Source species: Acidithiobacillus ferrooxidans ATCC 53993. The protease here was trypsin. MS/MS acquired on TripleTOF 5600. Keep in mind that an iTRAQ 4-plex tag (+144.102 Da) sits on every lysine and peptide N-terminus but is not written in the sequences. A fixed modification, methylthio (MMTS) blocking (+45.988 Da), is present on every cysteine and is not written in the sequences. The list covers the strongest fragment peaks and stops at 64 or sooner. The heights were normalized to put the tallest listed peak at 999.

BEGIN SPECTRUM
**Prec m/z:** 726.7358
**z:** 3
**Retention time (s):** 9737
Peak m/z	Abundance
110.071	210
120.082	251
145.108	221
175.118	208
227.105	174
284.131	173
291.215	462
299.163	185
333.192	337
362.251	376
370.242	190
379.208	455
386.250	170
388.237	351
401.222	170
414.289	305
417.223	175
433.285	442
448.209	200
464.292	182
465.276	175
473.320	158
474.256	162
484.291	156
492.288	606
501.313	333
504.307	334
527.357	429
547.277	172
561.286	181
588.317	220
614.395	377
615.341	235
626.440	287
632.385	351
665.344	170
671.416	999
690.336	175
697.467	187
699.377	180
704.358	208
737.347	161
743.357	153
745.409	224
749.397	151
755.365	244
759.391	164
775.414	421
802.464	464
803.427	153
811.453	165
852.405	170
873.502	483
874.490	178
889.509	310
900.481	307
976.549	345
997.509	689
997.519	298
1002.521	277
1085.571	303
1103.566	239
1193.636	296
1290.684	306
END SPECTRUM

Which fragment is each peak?
m/z 145.11: whole tag
m/z 291.22: y1+
m/z 362.25: y2+
m/z 388.24: b3+
m/z 433.29: y3+
m/z 473.32: a4+
m/z 501.31: b4+
m/z 614.40: b5+
m/z 632.39: y5+
m/z 671.42: b6+
m/z 802.46: b7+
m/z 873.50: b8+
m/z 889.51: y8+
m/z 976.55: y9+
m/z 1002.52: b9+
m/z 1085.57: b10-H2O+

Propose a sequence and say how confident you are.
VGSLLGMAETVSGSLQAAAK
Conf.: 99%
Not ruled out: -

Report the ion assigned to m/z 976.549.
The ion y9+ gives the peak at m/z 976.549; it corresponds to the last 9 residues (SGSLQAAAK), charge 1+.